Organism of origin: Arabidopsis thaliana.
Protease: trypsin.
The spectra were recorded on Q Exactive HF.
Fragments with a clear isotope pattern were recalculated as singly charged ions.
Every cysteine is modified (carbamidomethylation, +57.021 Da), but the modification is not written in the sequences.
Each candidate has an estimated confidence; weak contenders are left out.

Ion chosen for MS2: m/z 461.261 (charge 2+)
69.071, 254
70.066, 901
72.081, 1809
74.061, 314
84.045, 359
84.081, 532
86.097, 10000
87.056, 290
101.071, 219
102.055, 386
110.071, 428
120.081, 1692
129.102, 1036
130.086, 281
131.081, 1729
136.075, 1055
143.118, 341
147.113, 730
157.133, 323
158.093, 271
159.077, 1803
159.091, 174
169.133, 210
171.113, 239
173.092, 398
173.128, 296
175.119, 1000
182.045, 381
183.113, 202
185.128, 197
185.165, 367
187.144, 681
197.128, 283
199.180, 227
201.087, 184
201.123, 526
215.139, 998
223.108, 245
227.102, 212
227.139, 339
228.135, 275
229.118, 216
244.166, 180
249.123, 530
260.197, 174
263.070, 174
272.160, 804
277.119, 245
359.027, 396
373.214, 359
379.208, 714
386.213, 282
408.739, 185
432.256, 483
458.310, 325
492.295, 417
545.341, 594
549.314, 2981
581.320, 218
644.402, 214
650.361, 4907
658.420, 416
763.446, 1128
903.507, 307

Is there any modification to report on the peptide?
No modifications to list.

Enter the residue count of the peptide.
Residues: 9.

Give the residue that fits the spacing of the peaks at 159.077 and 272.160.
The gap is 113.083, which matches leucine or isoleucine (L/I), residue mass 113.084.

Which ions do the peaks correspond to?
175.119: y1 +R, 379.208: y3 +GF, 492.295: y4 +L, 549.314: y5 +G, 650.361: y6 +T, 763.446: y7 +I, 159.077: b2 +SA, 272.160: b3 +I, 158.093: y1-NH3, 408.739: y8-H2O²⁺, 131.081: a2, 244.166: a3, 143.118: internal-GL-CO, 157.133: internal-AI-CO, 171.113: internal-GL, 185.128: internal-AI, 187.144: internal-IT-CO, 197.128: internal-IT-H2O, 215.139: internal-IT, 228.135: internal-GLG, 74.061: Imm-T, 86.097: Imm-L/I, 120.081: Imm-F

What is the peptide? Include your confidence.
#1 SAITGLGFR 99%

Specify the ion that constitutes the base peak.
The signal at m/z 86.097 is annotated Imm-L/I: the immonium ion of leucine or isoleucine.